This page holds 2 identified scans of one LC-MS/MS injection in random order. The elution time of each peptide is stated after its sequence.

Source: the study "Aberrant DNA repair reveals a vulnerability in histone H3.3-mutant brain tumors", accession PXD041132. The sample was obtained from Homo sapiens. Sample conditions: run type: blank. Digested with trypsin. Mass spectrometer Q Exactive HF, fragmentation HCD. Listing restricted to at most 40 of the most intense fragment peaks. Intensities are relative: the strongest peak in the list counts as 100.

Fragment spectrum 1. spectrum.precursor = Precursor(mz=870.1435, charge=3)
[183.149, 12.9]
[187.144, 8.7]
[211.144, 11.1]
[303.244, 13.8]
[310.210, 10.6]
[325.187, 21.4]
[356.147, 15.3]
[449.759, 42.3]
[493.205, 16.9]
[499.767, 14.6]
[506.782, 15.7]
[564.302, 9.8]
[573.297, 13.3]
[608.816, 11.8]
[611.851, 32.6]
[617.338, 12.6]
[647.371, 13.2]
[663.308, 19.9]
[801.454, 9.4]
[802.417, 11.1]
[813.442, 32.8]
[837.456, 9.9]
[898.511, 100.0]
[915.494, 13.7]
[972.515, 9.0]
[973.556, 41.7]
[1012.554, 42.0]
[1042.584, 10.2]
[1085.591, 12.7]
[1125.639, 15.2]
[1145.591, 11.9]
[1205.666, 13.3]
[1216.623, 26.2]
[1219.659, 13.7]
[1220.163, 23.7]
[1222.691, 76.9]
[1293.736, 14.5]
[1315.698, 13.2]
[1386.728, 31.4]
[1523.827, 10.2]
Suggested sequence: VAPEEHPVLLTEAPLNPK(prop)ANREK (probable)
Fragment assignments: y5 617.338, y6 801.454, y7 898.511, y7²⁺ 449.759, y8 1012.554, y8²⁺ 506.782, y9 1125.639, y10 1222.691, y10²⁺ 611.851, y11 1293.736, y11²⁺ 647.371, y13 1523.827, y17²⁺ 973.556, y21²⁺ 1219.659, y21³⁺ 813.442, b6 663.308, b9 972.515, b10 1085.591, b12 1315.698, b13 1386.728, y10-NH3 1205.666, int. PL-CO 183.149, int. PL 211.144, int. PLN 325.187, int. PEE 356.147, int. PEEH 493.205, y21²⁺+i 1220.163
Retention time: 48.9 min

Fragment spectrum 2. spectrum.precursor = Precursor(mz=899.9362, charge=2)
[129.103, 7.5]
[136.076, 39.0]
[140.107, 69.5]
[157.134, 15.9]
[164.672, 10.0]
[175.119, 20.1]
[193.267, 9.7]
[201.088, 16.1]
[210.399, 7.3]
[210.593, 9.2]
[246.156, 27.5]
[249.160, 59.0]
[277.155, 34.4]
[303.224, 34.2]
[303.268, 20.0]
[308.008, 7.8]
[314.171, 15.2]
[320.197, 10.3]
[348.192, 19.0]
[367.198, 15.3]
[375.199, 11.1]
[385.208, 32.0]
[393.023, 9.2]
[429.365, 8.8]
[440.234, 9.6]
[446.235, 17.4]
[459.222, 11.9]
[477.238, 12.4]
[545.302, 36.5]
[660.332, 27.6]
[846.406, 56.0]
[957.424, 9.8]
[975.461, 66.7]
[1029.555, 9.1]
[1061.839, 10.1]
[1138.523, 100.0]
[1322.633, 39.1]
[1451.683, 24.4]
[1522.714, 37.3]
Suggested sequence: YLAEK(prop)YEWDVAEAR (probable)
Fragment assignments: y1 175.119, y2 246.156, y3 375.199, y4 446.235, y5 545.302, y6 660.332, y7 846.406, y8 975.461, y9 1138.523, y10 1322.633, y11 1451.683, y12 1522.714, b2 277.155, b3 348.192, b4 477.238, b4-H2O 459.222, a2 249.160, a3 320.197, int. AE 201.088, int. EK(prop) 314.171, int. AEK(prop)-H2O 367.198, int. AEK(prop) 385.208, Y immonium 136.076
Retention time: 56.0 min